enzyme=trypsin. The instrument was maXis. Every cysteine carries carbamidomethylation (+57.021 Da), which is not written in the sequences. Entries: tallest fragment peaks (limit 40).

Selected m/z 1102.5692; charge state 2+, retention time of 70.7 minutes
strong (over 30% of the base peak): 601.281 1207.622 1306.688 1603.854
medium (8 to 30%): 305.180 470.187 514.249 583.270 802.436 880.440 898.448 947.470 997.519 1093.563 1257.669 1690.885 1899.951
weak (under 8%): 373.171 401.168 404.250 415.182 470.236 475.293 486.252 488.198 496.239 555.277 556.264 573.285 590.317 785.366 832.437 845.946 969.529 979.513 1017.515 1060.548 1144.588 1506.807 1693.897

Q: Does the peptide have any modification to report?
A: Nope.

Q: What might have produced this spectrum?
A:
* VADDLSPSIVFIDEIDAVGTK, probability 99%

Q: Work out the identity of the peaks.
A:
y3: 305.18
a4: 373.17
b4: 401.17
y4: 404.25
int ADDL: 415.18
a5: 486.25
b5-H2O: 496.24
b5: 514.25
y6-NH3: 573.29
b6-H2O: 583.27
y6: 590.32
b6: 601.28
b8: 785.37
y15²⁺: 802.44
y8: 832.44
y16²⁺: 845.95
b9-H2O: 880.44
b9: 898.45
y9: 947.47
a10: 969.53
b10-H2O: 979.51
b10: 997.52
y19²⁺: 1017.52
y10: 1060.55
p-H2O²⁺: 1093.56
b11: 1144.59
y11: 1207.62
b12: 1257.67
y12: 1306.69
y14: 1506.81
y15: 1603.85
y16: 1690.89
b18: 1899.95

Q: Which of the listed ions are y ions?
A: y3, y4, y6, y8, y9, y10, y11, y12, y14, y15, y16 and y19.

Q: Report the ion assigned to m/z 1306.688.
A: What appears at m/z 1306.688 is y12, namely the last 12 residues (VFIDEIDAVGTK), charge 1+.

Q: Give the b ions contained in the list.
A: b4, b5, b6, b8, b9, b10, b11, b12 and b18.

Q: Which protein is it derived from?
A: 26S proteasome regulatory subunit 4 homolog A (RPT2A, Q9SZD4), residues 276 to 296; it is shared, with other genes numbering 3.